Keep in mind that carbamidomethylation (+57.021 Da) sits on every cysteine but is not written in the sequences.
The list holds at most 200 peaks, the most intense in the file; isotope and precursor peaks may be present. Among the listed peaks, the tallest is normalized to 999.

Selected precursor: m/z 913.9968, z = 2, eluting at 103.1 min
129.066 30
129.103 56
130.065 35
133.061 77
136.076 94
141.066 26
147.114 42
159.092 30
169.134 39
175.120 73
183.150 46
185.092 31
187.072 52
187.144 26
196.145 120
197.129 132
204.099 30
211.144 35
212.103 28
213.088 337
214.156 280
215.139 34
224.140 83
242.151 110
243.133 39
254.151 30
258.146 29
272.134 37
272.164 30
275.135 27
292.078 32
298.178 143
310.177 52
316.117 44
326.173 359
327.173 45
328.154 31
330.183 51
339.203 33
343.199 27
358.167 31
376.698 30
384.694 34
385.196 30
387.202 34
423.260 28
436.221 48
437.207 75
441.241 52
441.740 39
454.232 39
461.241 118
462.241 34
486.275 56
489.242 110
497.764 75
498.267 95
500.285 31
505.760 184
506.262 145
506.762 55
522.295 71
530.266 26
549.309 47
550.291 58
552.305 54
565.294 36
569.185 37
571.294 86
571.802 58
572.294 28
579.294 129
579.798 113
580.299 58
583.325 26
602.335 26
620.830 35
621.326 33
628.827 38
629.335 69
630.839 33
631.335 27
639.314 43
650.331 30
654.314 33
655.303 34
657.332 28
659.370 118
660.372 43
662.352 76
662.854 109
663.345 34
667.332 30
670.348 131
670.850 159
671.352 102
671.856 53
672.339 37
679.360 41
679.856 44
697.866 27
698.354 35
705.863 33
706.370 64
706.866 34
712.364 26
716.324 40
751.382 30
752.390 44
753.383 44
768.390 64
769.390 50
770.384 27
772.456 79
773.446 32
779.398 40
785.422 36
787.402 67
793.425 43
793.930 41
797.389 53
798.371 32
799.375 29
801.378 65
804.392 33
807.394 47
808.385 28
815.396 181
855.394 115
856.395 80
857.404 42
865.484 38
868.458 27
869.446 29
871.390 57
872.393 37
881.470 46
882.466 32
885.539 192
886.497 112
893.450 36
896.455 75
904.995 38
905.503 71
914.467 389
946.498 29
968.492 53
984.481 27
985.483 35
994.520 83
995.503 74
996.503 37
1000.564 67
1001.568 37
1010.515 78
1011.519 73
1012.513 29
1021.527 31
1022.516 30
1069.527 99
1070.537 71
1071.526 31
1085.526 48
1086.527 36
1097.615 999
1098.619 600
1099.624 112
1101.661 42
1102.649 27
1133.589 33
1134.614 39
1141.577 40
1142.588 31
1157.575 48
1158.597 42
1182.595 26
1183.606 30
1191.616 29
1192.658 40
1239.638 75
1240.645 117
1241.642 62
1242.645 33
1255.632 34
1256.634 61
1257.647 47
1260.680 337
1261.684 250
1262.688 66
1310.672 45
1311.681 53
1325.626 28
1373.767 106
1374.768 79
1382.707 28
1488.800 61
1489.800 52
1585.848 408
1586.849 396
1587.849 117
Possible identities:
#1 QLPDIYPDLLGLQWR, 99%
Modifications: none | Chemical formula: C86H131N21O23 | Matched intensity: 39% | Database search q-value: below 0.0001 | Taxon: Homo sapiens | Neutral mass: 1825.979 Da | Order not shown by the fragments: Q1-L2, G11-W14
Interpreted peaks: 136.08 -> Y immonium | 159.09 -> W immonium | 175.12 -> y(1) | 214.16 -> a(2) | 224.14 -> b(2)-H2O | 242.15 -> b(2) | 326.17 -> internal-LPD | 339.20 -> b(3) | 436.22 -> b(4)-H2O | 437.21 -> b(4)-NH3 | 454.23 -> b(4) | 549.31 -> y(9)^2 | 550.29 -> b(5)-NH3 | 630.84 -> y(10)^2 | 659.37 -> y(5) | 660.37 -> y(5) 13C | 712.36 -> b(6)-H2O | 772.46 -> y(6) | 793.43 -> y(13)^2 | 793.93 -> y(13)^2 13C | 885.54 -> y(7) | 905.00 -> precursor-H2O^2 | 905.50 -> precursor-H2O^2 13C | 1000.56 -> y(8) | 1001.57 -> y(8) 13C | 1097.62 -> y(9) | 1098.62 -> y(9) 13C | 1099.62 -> y(9) 13C2 | 1260.68 -> y(10) | 1261.68 -> y(10) 13C | 1262.69 -> y(10) 13C2 | 1373.77 -> y(11) | 1374.77 -> y(11) 13C | 1488.80 -> y(12) | 1489.80 -> y(12) 13C | 1585.85 -> y(13) | 1586.85 -> y(13) 13C | 1587.85 -> y(13) 13C2

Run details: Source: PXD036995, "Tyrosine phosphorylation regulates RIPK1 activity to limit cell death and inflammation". Source organism: Homo sapiens. Conditions of this sample: strain: HEK293T; material: cells; genotype: overexpression of Flag-tagged human RIPK1; treatment: anti-Flag pull-down of Flag-RIPK1; extract: anti-Flag immunoprecipitate, in-gel tryptic digest. Proteins were digested with trypsin. The fragmentation method was HCD, and the measurements were made on Orbitrap Fusion.